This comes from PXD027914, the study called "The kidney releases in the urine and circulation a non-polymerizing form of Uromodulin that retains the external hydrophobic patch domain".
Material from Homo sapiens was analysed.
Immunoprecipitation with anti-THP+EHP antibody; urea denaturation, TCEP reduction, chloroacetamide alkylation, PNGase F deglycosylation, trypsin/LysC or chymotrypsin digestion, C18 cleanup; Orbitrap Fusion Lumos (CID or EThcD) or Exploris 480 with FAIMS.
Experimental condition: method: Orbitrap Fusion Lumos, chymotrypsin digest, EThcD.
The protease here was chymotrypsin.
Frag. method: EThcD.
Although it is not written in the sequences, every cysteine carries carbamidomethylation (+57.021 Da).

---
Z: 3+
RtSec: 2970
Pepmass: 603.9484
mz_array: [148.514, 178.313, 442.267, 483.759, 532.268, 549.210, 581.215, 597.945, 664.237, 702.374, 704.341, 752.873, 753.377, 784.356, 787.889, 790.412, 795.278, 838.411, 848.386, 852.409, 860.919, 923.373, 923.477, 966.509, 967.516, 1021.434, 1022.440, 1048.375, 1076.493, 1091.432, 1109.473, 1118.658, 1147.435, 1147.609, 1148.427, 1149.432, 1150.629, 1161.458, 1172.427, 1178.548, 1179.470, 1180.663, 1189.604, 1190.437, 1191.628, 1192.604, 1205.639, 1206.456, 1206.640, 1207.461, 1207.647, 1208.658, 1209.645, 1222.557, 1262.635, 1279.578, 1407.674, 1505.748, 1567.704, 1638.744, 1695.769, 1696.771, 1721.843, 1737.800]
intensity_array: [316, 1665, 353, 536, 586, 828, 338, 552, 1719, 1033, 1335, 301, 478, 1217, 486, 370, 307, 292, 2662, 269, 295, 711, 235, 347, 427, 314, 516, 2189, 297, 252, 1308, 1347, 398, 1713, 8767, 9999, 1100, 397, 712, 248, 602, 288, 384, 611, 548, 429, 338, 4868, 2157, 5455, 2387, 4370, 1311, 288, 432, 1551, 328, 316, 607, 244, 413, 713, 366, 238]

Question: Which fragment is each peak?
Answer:
* 532.27 = z4
* 702.37 = z6 +LG
* 1147.61 = z10
* 1262.64 = z11 +D
* 752.87 = z14 2+ +GAN
* 549.21 = c5
* 664.24 = c6 +D
* 795.28 = c7 +M
* 923.37 = c8 +K
* 1022.44 = c9 +V
* 1109.47 = c10 +S
* 1222.56 = c11 +L
* 1279.58 = c12 +G
* 1407.67 = c13 +K
* 704.34 = c13 2+
* 1567.70 = c14 +C
* 784.36 = c14 2+
* 1695.77 = c15 +Q
* 848.39 = c15 2+
* 790.41 = z7+H
* 1505.75 = z14+H
* 1021.43 = c9-H
* 597.95 = precursor-H2O 3+
* 753.38 = z14 2+ isotope
* 1696.77 = c15 isotope

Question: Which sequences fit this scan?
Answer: ECGANDMKVSLGKCQL
P(correct): 99%